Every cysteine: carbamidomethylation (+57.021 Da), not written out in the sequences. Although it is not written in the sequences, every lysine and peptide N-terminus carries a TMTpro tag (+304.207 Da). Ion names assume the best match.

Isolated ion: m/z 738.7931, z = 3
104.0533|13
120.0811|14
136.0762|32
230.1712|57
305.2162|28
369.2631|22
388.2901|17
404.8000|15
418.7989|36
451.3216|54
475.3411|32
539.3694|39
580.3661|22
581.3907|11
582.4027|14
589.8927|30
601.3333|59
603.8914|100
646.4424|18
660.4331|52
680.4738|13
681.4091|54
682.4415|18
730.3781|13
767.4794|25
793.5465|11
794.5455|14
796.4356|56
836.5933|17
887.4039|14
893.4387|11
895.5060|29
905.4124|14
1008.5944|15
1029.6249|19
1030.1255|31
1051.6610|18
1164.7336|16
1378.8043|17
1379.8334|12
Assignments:
451.3216: y1 +K
580.3661: y2 +E
681.4091: y3 +T
796.4356: y4 +D
895.5060: y5 +V
1008.5944: y6 +L
369.2631: b1^2+ +K
836.5933: b2 +V
418.7989: b2^2+
475.3411: b3^2+ +I
539.3694: b4^2+ +Q
603.8914: b5^2+ +E
660.4331: b6^2+ +L
767.4794: b8^2+ +VD
305.2162: tag ion
Leading candidate: KVIQELVDTEK
Estimated confidence: firm
Alternative assignments: none in contention
Modified residues: only the fixed ones; Chemical formula: C81[13C]21H175N17[15N]6O29; Precursor error: +5.5 ppm; Share of listed intensity explained: 54%; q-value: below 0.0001; Source protein: Rho guanine nucleotide exchange factor TIAM2 (Tiam2, Q6ZPF3); Precursor neutral mass: 2213.357 Da

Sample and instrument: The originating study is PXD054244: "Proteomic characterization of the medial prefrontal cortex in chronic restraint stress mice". Sample: Mus musculus. The protease here was trypsin. Mass spectrometer used: Orbitrap Fusion Lumos.